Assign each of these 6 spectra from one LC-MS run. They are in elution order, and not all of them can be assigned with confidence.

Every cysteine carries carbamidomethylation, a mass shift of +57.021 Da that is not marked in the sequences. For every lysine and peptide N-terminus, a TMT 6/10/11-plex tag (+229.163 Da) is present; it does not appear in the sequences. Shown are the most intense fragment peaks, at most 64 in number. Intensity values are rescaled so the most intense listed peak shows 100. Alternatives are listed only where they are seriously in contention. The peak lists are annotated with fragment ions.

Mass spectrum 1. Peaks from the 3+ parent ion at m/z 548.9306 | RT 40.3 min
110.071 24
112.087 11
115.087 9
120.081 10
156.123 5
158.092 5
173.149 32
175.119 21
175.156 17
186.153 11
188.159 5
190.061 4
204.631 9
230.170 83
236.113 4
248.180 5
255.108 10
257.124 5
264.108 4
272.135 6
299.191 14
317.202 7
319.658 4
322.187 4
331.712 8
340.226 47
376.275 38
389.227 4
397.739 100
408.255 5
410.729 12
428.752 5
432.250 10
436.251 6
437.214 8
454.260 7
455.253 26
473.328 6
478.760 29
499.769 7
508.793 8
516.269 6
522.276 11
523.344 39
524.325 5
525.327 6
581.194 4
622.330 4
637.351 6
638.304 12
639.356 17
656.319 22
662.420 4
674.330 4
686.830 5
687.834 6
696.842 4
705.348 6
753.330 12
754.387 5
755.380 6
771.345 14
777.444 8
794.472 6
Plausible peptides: unidentified

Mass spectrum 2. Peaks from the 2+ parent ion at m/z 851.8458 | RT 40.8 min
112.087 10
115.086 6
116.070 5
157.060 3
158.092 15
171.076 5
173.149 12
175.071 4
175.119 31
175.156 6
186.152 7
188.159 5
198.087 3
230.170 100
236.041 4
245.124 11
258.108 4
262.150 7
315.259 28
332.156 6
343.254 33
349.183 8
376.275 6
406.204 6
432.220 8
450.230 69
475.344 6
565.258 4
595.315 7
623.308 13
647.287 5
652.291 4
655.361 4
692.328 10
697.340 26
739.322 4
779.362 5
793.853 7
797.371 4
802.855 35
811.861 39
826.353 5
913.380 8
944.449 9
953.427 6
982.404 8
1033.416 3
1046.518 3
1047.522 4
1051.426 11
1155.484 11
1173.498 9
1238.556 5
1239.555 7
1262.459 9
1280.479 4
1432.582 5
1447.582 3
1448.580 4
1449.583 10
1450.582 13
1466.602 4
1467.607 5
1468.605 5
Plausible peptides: not identified

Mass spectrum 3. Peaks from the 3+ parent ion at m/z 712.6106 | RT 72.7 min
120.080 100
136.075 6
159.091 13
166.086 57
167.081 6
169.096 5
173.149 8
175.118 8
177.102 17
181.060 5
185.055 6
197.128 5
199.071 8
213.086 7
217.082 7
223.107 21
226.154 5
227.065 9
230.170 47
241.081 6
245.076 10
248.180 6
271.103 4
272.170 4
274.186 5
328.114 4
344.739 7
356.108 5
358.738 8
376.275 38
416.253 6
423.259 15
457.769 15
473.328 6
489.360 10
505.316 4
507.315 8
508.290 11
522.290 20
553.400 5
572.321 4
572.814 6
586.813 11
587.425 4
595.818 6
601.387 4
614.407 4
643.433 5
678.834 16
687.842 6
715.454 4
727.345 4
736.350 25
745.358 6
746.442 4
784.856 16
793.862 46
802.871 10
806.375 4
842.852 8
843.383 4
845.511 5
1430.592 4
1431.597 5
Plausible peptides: no confident match

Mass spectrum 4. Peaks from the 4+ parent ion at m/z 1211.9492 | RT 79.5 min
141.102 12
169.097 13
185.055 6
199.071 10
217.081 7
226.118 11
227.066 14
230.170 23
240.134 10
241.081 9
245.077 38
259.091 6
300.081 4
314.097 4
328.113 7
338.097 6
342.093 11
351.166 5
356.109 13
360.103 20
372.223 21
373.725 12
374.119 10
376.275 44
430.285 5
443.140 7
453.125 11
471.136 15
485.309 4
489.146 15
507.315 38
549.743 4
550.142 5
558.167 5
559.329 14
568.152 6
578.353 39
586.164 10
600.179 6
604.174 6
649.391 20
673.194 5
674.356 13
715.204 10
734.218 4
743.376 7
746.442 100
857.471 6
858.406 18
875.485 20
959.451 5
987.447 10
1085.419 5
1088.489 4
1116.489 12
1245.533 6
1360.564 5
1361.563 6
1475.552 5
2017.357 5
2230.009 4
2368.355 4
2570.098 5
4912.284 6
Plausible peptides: unknown

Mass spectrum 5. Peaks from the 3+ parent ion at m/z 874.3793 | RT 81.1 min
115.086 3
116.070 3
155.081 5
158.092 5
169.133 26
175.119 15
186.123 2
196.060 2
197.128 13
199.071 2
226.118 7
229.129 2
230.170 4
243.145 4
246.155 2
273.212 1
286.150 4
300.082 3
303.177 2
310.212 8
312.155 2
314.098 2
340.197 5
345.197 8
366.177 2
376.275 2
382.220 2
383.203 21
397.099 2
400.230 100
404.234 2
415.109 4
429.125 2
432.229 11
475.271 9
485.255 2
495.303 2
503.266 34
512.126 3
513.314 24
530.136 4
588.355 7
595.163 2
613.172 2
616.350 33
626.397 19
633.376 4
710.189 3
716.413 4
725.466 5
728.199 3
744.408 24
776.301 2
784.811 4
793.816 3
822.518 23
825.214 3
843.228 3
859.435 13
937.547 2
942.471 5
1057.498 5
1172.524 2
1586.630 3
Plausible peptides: unidentified

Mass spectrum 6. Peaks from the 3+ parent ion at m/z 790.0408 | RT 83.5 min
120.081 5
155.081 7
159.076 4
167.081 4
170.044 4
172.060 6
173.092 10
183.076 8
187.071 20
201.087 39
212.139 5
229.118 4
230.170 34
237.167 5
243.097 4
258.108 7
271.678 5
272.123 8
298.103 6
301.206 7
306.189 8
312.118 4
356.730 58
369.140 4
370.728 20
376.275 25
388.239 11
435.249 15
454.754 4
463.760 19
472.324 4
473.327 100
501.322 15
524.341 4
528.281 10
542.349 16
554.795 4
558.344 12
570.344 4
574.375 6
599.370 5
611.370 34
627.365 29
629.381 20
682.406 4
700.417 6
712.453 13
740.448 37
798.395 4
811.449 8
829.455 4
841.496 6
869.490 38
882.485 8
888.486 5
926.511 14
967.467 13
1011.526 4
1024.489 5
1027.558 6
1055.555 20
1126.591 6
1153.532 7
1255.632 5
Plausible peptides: no peptide assigned

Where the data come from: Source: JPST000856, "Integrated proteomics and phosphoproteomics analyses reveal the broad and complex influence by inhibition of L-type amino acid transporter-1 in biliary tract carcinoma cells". Organism: Homo sapiens. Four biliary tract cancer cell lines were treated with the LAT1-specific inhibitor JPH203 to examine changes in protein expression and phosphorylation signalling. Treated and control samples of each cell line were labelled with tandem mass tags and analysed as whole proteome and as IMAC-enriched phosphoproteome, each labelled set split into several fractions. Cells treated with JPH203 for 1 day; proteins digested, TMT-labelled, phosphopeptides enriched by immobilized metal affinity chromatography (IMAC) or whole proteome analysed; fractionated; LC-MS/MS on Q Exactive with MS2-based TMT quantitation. The sample: strain: KKU-055; material: biliary tract cancer cells; extract: IMAC phosphopeptide enrichment. The protein sample was treated with trypsin for digestion. Acquired on Q Exactive.